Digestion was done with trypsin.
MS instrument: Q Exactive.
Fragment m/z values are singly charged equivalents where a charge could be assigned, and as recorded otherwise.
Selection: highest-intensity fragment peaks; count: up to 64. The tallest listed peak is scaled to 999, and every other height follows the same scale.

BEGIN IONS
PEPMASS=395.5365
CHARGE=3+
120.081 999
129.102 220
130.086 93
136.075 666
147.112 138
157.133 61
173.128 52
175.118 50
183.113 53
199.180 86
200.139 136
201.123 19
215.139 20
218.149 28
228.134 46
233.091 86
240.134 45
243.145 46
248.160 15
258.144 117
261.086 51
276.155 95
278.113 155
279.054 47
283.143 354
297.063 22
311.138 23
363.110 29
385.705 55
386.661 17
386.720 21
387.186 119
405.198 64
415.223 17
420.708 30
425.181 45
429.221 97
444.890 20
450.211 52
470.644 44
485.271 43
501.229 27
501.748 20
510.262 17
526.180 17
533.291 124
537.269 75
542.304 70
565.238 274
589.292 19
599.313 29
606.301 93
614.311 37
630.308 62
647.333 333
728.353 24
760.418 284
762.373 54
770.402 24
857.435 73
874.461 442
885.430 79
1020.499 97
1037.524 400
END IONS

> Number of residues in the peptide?
Its length is 9 residues.

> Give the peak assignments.
120.081  imm. F
136.075  imm. Y
874.461  y7
1037.524  y8
283.143  a2
647.333  y5
760.418  y6
129.102  y1-H2O
278.113  YN internal
147.112  y1
200.139  NL-CO internal
533.291  y4
387.186  y3-H2O
258.144  y2-H2O
429.221  y7-NH3++
276.155  y2
130.086  y1-NH3
857.435  y7-NH3
405.198  y3
630.308  y5-NH3
228.134  NL internal
243.145  NK internal
425.181  b3
485.271  LNKE internal
501.229  NKEE internal
311.138  b2
510.262  y8-H2O++

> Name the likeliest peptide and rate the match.
* FYNLNKEEK [0.99]

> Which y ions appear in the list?
y1, y2, y3, y4, y5, y6, y7 and y8.

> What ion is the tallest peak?
m/z 120.081: imm. F, the immonium ion of phenylalanine.

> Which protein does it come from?
Protein TIC 214 (TIC214, P56785), residues 1474 to 1482 (other genes whose proteins hold it: 1).

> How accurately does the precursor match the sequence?
Since the calculated m/z is 395.5364, the error works out to +0.3 ppm.